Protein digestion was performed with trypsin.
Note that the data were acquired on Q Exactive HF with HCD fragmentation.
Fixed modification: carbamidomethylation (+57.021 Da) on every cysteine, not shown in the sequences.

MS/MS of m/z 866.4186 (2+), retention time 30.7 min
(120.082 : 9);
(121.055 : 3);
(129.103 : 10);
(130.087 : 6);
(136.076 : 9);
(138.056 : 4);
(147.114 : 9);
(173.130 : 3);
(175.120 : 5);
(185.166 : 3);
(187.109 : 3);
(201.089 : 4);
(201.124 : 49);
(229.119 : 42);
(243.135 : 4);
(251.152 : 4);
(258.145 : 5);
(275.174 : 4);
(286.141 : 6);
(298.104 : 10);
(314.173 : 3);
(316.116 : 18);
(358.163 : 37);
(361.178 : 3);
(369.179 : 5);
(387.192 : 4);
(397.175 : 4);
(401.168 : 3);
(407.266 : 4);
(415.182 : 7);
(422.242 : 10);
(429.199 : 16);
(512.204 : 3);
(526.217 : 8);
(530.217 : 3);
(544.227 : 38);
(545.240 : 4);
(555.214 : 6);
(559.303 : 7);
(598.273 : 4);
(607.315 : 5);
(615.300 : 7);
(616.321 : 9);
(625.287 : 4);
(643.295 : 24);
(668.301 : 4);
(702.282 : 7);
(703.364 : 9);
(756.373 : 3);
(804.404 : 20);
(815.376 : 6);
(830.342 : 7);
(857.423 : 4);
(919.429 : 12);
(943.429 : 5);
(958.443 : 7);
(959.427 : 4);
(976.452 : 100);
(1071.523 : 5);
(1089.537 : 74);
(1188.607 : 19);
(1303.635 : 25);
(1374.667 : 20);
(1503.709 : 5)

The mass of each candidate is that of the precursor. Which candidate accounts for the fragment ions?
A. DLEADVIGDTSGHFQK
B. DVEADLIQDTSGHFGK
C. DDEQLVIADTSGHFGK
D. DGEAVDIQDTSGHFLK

A, sequence DLEADVIGDTSGHFQK.

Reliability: 99%
Interpreted peaks:
120.08 imm F
129.10 y1-H2O+
130.09 y1-NH3+
147.11 y1+
201.09 int EA
201.12 a2+
229.12 b2+
243.14 int LE
258.15 y2-NH3+
275.17 y2+
286.14 int ADV
298.10 int EAD-H2O
314.17 int LEA
316.12 int EAD
358.16 b3+
387.19 int IGDT
415.18 int EADV
422.24 y3+
429.20 b4+
526.22 b5-H2O+
544.23 b5+
559.30 y4+
615.30 a6+
616.32 y5+
625.29 b6-H2O+
643.30 b6+
804.40 y7+
919.43 y8+
958.44 y9-H2O+
959.43 y9-NH3+
976.45 y9+
1071.52 y10-H2O+
1089.54 y10+
1188.61 y11+
1303.64 y12+
1374.67 y13+
1503.71 y14+